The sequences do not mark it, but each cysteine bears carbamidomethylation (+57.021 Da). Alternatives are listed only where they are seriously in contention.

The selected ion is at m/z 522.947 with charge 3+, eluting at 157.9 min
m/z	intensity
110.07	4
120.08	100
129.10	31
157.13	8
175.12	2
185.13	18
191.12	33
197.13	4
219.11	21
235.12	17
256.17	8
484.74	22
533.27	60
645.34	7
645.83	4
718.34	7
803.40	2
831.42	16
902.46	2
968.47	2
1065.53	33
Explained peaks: 175.12 y1, 718.34 y6, 831.42 y7, 968.47 y8, 484.74 y8^2+, 1065.53 y9, 533.27 y9^2+, 219.11 b2, 191.12 a2, 157.13 internal-AL-CO, 185.13 internal-AL, 197.13 internal-VP, 235.12 internal-PH, 256.17 internal-AAL, 110.07 immonium H, 120.08 immonium F
Sequence: FAALVPHLDEELGR 0.90
PTMs: none; Formula: C71H111N19O21; Bond coverage: 6 of 13; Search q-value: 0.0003; Protein: tRNA 2-(methylsulfanyl)-N(6)-isopentenyladenosine(37) hydroxylase (miaE, Q88KV1); Taxon: Pseudomonas putida; Stretches of unproven order: F1-A2, A3-V5, D9-G13

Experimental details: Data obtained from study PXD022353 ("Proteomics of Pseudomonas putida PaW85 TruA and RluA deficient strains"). The sample comes from Pseudomonas putida KT2440. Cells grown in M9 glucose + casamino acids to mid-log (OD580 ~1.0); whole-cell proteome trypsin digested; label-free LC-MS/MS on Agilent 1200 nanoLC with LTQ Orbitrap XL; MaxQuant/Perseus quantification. Sample details: strain: PaW85 (KT2440 isogenic); material: whole cells; genotype: wild type; medium: M9 glucose + casamino acids; time: mid-log phase. Proteolytic enzyme: trypsin. Spectrometer: LTQ Orbitrap XL.